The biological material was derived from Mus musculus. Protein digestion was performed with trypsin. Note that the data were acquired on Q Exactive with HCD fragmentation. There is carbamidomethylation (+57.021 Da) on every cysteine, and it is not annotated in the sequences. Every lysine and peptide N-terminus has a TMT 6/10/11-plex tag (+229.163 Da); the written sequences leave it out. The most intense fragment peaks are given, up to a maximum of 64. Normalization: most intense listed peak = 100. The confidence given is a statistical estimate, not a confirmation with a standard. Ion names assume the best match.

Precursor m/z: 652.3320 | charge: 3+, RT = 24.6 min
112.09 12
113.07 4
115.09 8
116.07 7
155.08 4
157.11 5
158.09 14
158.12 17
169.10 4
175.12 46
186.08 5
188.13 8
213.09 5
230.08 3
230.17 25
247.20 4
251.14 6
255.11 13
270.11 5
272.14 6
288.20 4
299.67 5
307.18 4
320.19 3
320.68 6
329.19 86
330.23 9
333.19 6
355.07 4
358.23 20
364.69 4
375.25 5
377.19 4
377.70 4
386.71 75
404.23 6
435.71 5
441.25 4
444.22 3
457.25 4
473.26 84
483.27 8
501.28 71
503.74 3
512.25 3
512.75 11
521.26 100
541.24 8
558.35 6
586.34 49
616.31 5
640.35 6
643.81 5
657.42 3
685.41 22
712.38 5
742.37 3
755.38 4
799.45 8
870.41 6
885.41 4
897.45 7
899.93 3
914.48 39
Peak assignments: 175.12: y1 +R | 333.19: y3 +GT | 404.23: y4 +A | 501.28: y5 +P | 251.14: y5^2 | 329.19: y6^2 +R | 386.71: y7^2 +D | 444.22: y8^2 +D | 521.26: y10^2 +GP | 358.23: b1 +Q | 473.26: b2 +D | 586.34: b3 +L | 685.41: b4 +V | 799.45: b5 +N | 914.48: b6 +D | 157.11: y1-H2O | 158.09: y1-NH3 | 483.27: y5-H2O | 640.35: y6-NH3 | 320.19: y6-H2O^2 | 320.68: y6-NH3^2 | 755.38: y7-NH3 | 377.70: y7-H2O^2 | 870.41: y8-NH3 | 435.71: y8-NH3^2 | 512.25: y10-H2O^2 | 512.75: y10-NH3^2 | 897.45: b6-NH3 | 330.23: a1 | 558.35: a3 | 657.42: a4 | 155.08: int(GP) | 169.10: int(PA) | 213.09: int(PD) | 230.08: int(ND) | 270.11: int(DGP) | 272.14: int(DR) | 112.09: imm(R-NH3) | 230.17: intact tag
Top hit: QDLVNDGPDDRPAGTR (confidence 99%)
Mods: only the fixed ones
Formula: C77[13C]4H132N25[15N]O30
Calculated monoisotopic mass: 1953.9707 Da
Cleavages seen: 13 of 15
Protein: PDZ and LIM domain protein 3 (Pdlim3, O70209)
Position in protein: 209-224